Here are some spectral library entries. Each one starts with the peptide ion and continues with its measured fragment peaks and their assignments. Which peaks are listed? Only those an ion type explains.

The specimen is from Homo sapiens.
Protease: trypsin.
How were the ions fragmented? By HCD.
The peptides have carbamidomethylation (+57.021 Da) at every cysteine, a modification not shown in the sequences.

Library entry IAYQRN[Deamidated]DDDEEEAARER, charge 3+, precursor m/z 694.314
101.071	64	immonium Q
102.055	270	immonium E
112.087	94	immonium R-NH3
136.076	519	immonium Y
157.133	273	a2
175.119	610	y1
185.128	269	b2
217.082	156	int DE-CO
231.098	113	int EE-CO
241.081	134	int EE-H2O
245.076	203	int DE
259.092	139	int EE
292.130	92	int YQ
301.672	363	y5++
304.162	154	y2
366.193	335	y6++
430.714	379	y7++
486.232	166	y8-H2O++
495.236	999	y8++
514.271	159	y4-NH3
552.748	624	y9++
585.309	229	y5-NH3
601.751	94	y10-NH3++
602.334	84	y5
610.263	614	y10++
656.617	76	y16+++
659.267	157	y11-NH3++
667.774	651	y11++
688.301	119	p-H2O+++
688.639	196	p-NH3+++
714.354	164	y6-NH3
725.289	200	y12++
747.376	461	b6
844.394	102	b7-H2O
860.415	51	y7
862.405	400	b7
940.395	219	y15-NH3++
953.905	84	b16++
954.403	144	b16++ isotope
975.897	162	y16-NH3++
977.435	326	b8
1087.461	51	y9-NH3
1092.452	351	b9
1221.507	105	b10
Certainty: very strong